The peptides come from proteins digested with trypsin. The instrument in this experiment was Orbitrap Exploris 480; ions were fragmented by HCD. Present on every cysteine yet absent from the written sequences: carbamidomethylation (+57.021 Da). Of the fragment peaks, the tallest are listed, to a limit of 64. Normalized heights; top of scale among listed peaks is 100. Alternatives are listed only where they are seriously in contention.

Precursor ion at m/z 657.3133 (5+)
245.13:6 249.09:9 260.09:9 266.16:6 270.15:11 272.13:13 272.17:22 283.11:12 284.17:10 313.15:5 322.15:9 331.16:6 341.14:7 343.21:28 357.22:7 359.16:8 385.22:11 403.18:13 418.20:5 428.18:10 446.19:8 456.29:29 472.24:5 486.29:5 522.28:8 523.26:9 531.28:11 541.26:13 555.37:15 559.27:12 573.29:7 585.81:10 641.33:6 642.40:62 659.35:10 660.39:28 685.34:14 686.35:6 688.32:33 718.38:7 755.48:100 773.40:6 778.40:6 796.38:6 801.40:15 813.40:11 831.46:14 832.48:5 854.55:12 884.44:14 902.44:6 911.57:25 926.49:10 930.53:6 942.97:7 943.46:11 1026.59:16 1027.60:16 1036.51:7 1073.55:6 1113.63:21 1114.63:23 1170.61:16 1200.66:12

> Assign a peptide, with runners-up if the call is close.
KITDDDLTM[+15.9949]YWDDVKEQPFLQYHTHK
Confidence: 0.99
Could also be: none

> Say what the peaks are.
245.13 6 unknown
249.09 9 unknown
260.09 9 unknown
266.16 6 y2-H2O
270.15 11 unknown
272.13 13 unknown
272.17 22 unknown
283.11 12 unknown
284.17 10 y2
313.15 5 unknown
322.15 9 unknown
331.16 6 unknown
341.14 7 unknown
343.21 28 unknown
357.22 7 unknown
359.16 8 unknown
385.22 11 y3
403.18 13 unknown
418.20 5 unknown
428.18 10 unknown
446.19 8 unknown
456.29 29 unknown
472.24 5 DVKE internal
486.29 5 unknown
522.28 8 y4
523.26 9 unknown
531.28 11 unknown
541.26 13 unknown
555.37 15 unknown
559.27 12 unknown
573.29 7 b5
585.81 10 y9++
641.33 6 y10-NH3++
642.40 62 unknown
659.35 10 unknown
660.39 28 unknown
685.34 14 y5
686.35 6 unknown
688.32 33 b6
718.38 7 unknown
755.48 100 unknown
773.40 6 unknown
778.40 6 y12++
796.38 6 y6-NH3
801.40 15 b7
813.40 11 y6
831.46 14 unknown
832.48 5 unknown
854.55 12 unknown
884.44 14 b8-H2O
902.44 6 b8
911.57 25 unknown
926.49 10 y7
930.53 6 unknown
942.97 7 y15++
943.46 11 unknown
1026.59 16 unknown
1027.60 16 unknown
1036.51 7 unknown
1073.55 6 y8
1113.63 21 unknown
1114.63 23 unknown
1170.61 16 y9
1200.66 12 unknown

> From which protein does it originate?
Vitellogenin (VG, Q27309), residues 1540 to 1565; it is shared, with other genes numbering 1.

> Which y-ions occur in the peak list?
y2, y3, y4, y5, y6, y7, y8, y9, y12 and y15.

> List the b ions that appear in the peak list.
b5, b6, b7 and b8.

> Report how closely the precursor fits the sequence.
Theory gives m/z 657.3141; the error is then -1.2 ppm.